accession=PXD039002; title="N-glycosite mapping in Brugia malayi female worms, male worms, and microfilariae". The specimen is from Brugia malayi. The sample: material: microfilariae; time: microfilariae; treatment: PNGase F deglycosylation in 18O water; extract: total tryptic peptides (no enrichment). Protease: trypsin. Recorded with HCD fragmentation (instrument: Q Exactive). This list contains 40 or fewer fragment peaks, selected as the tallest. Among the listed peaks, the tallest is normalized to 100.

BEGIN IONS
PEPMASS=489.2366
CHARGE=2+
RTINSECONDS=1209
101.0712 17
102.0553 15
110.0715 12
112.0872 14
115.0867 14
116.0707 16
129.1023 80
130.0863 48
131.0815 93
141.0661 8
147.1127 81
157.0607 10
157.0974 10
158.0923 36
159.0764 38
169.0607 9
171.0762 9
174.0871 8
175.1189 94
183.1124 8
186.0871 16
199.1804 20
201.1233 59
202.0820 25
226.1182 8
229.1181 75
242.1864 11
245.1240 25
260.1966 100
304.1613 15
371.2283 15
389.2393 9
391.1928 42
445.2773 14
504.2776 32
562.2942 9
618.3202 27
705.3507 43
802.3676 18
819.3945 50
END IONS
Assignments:
imm(E)	102.0553
imm(R-NH3)	112.0872
a2	131.0815
b2-H2O	141.0661
y1-NH3	158.0923
b2	159.0764
int NS-CO	174.0871
y1	175.1189
int LS-H2O	183.1124
int AN	186.0871
int LS	201.1233
int NS	202.0820
a3	245.1240
y2	304.1613
y3	391.1928
y4	504.2776
y5	618.3202
y6	705.3507
y7-NH3	802.3676
y7	819.3945
Leading candidate: SANSNLSER
P(correct): 0.99
Theoretical neutral mass: 976.4574 Da
Intensity explained: 54%
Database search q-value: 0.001
Source protein: Bm7169, isoform g; Bm7169, isoform h (Bm7169, A0A4E9FUD2)
Protein positions: 1065-1073
Taxon: Brugia malayi
Precursor neutral mass: 976.459 Da